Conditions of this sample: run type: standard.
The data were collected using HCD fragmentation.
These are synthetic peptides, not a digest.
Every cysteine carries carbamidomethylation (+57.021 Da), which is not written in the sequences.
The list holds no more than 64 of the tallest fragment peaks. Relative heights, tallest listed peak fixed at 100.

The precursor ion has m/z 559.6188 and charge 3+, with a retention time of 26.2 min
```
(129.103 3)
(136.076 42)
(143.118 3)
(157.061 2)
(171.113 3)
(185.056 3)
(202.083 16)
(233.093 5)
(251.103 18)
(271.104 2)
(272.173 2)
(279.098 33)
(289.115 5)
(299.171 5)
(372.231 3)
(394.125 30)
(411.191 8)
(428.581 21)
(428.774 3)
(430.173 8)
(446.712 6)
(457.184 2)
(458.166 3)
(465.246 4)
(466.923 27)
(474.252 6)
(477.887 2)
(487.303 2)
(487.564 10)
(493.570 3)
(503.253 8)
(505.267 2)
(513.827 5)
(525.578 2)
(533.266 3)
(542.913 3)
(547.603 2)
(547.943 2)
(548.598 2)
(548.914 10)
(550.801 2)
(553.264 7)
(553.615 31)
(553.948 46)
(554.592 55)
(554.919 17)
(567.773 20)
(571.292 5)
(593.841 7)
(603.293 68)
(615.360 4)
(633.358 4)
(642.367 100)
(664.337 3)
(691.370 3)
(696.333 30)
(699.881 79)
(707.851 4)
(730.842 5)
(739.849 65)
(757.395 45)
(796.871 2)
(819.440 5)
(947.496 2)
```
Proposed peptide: YDDPCGLLKQSKPR
Reliability: 99%
Calculated monoisotopic mass: 1675.8352 Da; Error: -0.4 ppm; Share of listed intensity explained: 55%; Bonds covered: 10 of 13; Neutral mass: 1675.835 Da; Order not shown by the fragments: G6-L7, S11-K12, P13-R14
Explained peaks: y_2 272.173 | y_4 487.303 | y_5 615.360 | y_6 2+ 372.231 | y_7 2+ 428.774 | y_9 2+ 513.827 | y_10 2+ 593.841 | y_11 2+ 642.367 | y_11 3+ 428.581 | y_12 2+ 699.881 | y_12 3+ 466.923 | y_13 2+ 757.395 | y_13 3+ 505.267 | b_2 279.098 | b_3 394.125 | y_11-H2O 2+ 633.358 | y_12-NH3 2+ 691.370 | a_2 251.103 | precursor-H2O 3+ 553.615 | precursor-NH3 3+ 553.948 | internal-GL-CO 143.118 | internal-GL 171.113 | immonium Y 136.076